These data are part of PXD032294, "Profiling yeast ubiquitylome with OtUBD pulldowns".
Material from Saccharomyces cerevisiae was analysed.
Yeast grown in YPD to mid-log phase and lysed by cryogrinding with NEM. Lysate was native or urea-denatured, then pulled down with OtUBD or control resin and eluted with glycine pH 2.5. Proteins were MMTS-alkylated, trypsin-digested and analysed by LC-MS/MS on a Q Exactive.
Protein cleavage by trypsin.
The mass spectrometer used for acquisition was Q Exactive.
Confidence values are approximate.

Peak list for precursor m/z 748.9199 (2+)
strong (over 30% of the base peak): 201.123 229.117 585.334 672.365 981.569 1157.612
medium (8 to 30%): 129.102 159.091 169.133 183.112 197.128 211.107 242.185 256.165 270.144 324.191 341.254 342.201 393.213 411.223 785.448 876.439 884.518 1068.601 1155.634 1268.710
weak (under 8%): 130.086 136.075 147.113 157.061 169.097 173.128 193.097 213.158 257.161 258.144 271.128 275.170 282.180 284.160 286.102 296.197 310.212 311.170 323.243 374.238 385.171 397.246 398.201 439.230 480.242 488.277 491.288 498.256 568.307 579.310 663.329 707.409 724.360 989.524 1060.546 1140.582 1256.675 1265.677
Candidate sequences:
  EVLSSPVLSPNVQK (99%)
PTMs: none
Elemental formula: C66H113N17O22
Calculated monoisotopic mass: 1495.8246 Da
Bonds covered: 12 of 13
Species: Saccharomyces cerevisiae
Precursor neutral mass: 1495.825 Da
Marked peaks: 981.57 y9+ | 201.12 a2+ | 585.33 y5+ | 229.12 b2+ | 672.37 y6+ | 785.45 y7+ | 1155.63 y11+ | 129.10 y1-H2O+ | 1068.60 y10+ | 324.19 b3-H2O+ | 342.20 b3+ | 169.13 internal PV-CO | 211.11 b2-H2O+ | 884.52 y8+ | 411.22 b4-H2O+ | 197.13 internal PV | 1268.71 y12+ | 275.17 y2+ | 491.29 y9++ | 258.14 y2-NH3+ | 498.26 b5-H2O+ | 374.24 y3+ | 147.11 y1+ | 398.20 internal SPNV | 439.23 internal PNVQ | 310.21 internal PVL | 257.16 y2-H2O+ | 213.16 internal VL | 284.16 internal SPV | 311.17 internal PNV | 568.31 y5-NH3+ | 130.09 y1-NH3+ | 488.28 y4+